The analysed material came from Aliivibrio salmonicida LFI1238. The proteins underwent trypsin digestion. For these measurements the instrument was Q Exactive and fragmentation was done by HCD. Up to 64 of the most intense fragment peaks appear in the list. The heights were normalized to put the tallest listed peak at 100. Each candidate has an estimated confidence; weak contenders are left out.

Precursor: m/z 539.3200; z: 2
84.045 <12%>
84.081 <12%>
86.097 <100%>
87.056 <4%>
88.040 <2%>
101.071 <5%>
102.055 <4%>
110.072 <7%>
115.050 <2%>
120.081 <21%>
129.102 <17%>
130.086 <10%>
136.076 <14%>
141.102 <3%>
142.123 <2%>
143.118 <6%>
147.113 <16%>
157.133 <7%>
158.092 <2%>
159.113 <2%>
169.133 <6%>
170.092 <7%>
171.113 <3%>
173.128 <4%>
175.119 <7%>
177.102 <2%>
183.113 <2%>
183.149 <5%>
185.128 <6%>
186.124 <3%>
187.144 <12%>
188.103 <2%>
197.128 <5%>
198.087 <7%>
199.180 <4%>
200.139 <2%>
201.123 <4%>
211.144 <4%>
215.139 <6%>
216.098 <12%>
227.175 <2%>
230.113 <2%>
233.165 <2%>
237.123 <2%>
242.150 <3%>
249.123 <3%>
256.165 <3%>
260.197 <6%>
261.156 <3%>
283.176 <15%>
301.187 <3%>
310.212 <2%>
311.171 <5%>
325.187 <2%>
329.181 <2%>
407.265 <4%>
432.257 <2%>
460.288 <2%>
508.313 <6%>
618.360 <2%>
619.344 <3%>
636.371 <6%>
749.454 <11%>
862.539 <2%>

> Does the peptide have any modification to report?
Negative.

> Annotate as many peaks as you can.
y1 +K 147.113, y2 +L 260.197, y3 +F 407.265, y4 +T 508.313, y5 +Q 636.371, y6 +L 749.454, y7 +L 862.539, b2 +GG 115.050, b3 +T 216.098, b4 +L 329.181, y1-18 129.102, y1-17 130.086, y5-18 618.360, y5-17 619.344, b3-18 198.087, b4-18 311.171, a2 87.056, a3 188.103, a4 301.187, internal TL-28 187.144, internal TL-18 197.128, internal LL-28 199.180, internal TL 215.139, internal LL 227.175, internal QT 230.113, internal LQ 242.150, internal TF 249.123, imm Q-17 84.045, imm K-17 84.081, imm L/I 86.097, imm Q 101.071, imm F 120.081

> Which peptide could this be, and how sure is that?
GGTLLQTFLK
Est. probability: 0.99

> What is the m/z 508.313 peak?
The m/z 508.313 peak is y4, meaning the last 4 residues (TFLK), charge 1+.